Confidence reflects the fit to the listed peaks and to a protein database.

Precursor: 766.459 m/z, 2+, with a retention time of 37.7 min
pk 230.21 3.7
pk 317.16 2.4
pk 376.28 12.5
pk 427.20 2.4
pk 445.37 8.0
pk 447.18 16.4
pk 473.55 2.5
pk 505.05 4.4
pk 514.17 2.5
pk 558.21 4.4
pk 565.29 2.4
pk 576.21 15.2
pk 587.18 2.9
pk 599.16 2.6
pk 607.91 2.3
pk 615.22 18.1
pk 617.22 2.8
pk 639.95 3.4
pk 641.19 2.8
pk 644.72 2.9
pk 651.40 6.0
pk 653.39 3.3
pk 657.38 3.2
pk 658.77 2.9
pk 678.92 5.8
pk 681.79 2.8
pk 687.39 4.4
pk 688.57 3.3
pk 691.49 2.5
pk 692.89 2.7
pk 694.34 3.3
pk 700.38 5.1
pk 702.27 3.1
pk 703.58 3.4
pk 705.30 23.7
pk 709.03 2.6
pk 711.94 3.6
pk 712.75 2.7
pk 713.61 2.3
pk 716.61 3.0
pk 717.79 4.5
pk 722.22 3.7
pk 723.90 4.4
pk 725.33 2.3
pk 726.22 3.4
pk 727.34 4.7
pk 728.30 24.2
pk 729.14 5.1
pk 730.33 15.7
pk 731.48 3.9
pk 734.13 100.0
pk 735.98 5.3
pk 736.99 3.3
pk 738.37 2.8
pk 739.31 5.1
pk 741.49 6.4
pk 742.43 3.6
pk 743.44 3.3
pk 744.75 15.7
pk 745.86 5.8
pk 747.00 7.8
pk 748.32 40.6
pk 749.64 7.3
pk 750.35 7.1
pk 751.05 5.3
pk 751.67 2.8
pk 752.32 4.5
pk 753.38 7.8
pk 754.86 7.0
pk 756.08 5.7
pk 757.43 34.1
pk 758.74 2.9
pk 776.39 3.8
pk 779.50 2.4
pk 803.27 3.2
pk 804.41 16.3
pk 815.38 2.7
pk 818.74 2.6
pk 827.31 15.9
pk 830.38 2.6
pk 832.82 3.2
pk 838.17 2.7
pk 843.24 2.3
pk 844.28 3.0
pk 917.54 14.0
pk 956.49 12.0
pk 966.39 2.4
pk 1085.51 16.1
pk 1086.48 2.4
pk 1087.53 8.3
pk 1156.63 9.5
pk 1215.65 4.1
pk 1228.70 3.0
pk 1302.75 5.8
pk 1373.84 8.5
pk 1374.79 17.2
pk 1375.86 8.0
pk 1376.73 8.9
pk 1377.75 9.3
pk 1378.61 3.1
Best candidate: [TMT6plex]-SQK[Acetyl]LVEEAK[TMT6plex]
Estimated probability: 0.99
Modifications: a TMT 6/10/11-plex tag on the N-terminus, acetylation on K3 and a TMT 6/10/11-plex tag on K9; Molecular formula: C62[13C]8H120N14[15N]2O21; Matched intensity: 35%; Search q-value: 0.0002; Taxon: Homo sapiens; Stretches of unproven order: none
Peaks accounted for:
| m/z | ion |
|---|---|
| 376.28 | y1 |
| 447.18 | y2 |
| 576.21 | y3 |
| 705.30 | y4 |
| 804.41 | y5 |
| 917.54 | y6 |
| 1087.53 | y7 |
| 1215.65 | y8 |
| 317.16 | b1 |
| 615.22 | b3 |
| 728.30 | b4 |
| 827.31 | b5 |
| 956.49 | b6 |
| 1085.51 | b7 |
| 1156.63 | b8 |
| 558.21 | y3-18 |
| 687.39 | y4-18 |
| 427.20 | b2-18 |
| 587.18 | a3 |
| 757.43 | prec-18^2 |
| 729.14 | b4 M+1 |
| 1086.48 | b7 M+1 |

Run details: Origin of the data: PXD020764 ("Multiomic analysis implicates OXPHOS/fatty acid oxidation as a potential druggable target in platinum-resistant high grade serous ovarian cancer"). The specimen is from Homo sapiens. Experimental condition: material: cells; health: high grade serous ovarian cancer; extract: acetyl-lysine peptide enrichment (acetylome); multiplexed conditions: cell line pairs (platinum-sensitive and resistant), carboplatin 8 h, 24 h or vehicle, plus bridge channel. The digest was prepared with trypsin. Instrument: Orbitrap Fusion; fragmentation: CID. The fragment scans are low resolution (about ±0.5 m/z).